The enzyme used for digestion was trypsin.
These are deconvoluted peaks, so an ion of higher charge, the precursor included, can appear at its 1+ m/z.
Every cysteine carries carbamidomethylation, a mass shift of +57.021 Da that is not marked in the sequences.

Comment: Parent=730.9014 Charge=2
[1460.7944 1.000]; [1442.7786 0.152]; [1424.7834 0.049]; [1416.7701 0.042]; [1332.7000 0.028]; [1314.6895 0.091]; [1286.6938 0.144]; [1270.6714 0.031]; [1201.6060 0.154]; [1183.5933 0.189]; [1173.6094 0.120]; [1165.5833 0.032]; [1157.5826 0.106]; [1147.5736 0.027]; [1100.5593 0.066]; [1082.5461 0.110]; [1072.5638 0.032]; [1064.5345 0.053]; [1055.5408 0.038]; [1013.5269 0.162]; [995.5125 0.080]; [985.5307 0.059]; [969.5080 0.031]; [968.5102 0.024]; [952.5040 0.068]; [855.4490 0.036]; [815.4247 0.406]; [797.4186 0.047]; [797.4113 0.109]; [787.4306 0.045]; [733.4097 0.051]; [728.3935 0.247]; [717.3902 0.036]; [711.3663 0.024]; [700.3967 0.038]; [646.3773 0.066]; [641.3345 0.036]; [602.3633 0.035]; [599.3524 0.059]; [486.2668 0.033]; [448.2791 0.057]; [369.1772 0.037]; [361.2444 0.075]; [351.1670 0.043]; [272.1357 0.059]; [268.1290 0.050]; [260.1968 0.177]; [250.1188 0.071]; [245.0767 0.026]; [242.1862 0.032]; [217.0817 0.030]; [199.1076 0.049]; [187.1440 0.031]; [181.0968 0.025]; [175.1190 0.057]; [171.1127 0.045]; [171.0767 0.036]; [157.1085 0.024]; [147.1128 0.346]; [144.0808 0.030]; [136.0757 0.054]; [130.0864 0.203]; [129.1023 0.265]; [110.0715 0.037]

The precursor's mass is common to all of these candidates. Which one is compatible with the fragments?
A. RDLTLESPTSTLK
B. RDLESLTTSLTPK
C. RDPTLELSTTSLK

Best fit: A
b and y ions matched: 15 for A, 5 for B and 7 for C.

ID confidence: very high
Assigned peaks: 147.1128 y1, 260.1968 y2, 361.2444 y3, 448.2791 y4, 646.3773 y6, 733.4097 y7, 272.1357 b2, 486.2668 b4, 599.3524 b5, 728.3935 b6, 815.4247 b7, 1013.5269 b9, 1100.5593 b10, 1201.6060 b11, 1314.6895 b12, 129.1023 y1-H2O, 130.0864 y1-NH3, 242.1862 y2-H2O, 1286.6938 y12-H2O, 711.3663 b6-NH3, 797.4186 b7-H2O, 995.5125 b9-H2O, 1082.5461 b10-H2O, 1183.5933 b11-H2O, 700.3967 a6, 787.4306 a7, 985.5307 a9, 1072.5638 a10, 1173.6094 a11, 1460.7944 precursor, 171.1127 PT-CO internal, 181.0968 PT-H2O internal, 199.1076 PT internal, 217.0817 ES internal